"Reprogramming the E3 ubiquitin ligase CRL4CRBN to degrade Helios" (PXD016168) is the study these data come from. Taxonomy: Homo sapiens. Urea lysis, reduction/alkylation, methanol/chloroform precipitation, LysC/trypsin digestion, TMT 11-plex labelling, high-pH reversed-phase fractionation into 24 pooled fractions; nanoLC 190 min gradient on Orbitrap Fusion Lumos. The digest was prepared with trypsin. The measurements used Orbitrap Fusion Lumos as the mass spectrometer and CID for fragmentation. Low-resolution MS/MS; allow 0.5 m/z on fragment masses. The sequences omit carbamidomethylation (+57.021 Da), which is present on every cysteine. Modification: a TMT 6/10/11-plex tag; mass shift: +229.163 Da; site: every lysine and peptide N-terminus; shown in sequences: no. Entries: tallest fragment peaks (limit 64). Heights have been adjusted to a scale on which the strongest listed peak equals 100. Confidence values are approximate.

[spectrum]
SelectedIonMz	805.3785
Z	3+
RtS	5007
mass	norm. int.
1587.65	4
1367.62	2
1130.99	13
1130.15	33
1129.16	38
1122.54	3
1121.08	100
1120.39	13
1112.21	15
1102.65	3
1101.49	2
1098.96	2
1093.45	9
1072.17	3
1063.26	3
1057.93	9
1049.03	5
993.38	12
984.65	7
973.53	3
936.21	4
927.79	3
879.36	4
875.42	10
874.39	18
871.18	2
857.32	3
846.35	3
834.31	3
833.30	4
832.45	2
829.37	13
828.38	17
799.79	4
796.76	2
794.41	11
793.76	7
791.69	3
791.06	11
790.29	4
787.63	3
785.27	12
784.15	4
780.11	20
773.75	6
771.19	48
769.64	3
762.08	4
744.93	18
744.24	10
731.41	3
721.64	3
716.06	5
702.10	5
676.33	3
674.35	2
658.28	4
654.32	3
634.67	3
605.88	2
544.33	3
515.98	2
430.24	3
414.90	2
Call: unknown
Neutral mass: 2413.114 Da